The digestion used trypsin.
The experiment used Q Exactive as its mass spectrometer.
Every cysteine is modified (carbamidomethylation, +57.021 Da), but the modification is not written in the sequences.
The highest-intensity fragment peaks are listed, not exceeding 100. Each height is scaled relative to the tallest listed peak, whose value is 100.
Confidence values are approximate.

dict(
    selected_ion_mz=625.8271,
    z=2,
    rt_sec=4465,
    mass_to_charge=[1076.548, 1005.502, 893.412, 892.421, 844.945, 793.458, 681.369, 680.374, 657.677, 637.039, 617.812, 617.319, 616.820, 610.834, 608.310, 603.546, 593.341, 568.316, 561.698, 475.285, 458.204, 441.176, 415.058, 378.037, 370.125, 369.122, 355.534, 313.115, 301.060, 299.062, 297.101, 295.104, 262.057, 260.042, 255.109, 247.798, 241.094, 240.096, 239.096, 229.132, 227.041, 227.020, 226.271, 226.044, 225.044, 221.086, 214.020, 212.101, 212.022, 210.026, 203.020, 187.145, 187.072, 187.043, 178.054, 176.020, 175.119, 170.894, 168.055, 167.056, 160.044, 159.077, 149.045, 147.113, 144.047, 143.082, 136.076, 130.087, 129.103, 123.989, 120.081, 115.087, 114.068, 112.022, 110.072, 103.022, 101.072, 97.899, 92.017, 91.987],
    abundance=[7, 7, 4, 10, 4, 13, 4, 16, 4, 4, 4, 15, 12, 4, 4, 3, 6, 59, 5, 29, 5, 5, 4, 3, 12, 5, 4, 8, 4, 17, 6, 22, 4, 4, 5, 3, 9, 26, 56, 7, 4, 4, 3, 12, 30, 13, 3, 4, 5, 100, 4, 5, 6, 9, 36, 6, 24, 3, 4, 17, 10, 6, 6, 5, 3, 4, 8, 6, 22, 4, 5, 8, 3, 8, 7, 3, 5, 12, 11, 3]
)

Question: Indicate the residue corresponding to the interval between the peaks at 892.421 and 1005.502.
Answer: The spacing comes out at 113.081. That corresponds to leucine or isoleucine (L/I), residue mass 113.084.

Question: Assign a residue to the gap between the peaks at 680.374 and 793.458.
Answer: The interval measures 113.084 and matches leucine or isoleucine (L/I), residue mass 113.084.

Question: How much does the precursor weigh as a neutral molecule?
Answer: (m/z − 1.00728) × 2 = 1249.640 Da.

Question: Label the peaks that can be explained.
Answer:
immonium Y: 136.08
a2: 159.08
y1: 175.12
b2: 187.07
y2-NH3: 229.13
b4-NH3: 441.18
b4: 458.20
y8^2: 475.29
y10^2: 568.32
y5: 593.34
p-H2O^2: 616.82
p-NH3^2: 617.32
y6: 680.37
y7: 793.46
b8: 892.42
b9: 1005.50
b10: 1076.55

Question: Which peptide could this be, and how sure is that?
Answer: DADRLSYALAR (prob. 99%)

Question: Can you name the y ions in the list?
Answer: y1, y5, y6, y7, y8 and y10.

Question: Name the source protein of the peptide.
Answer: DEAD-box ATP-dependent RNA helicase 53, mitochondrial (RH53, Q9LUW5), residues 361 to 371; number of other genes with the same peptide: 2.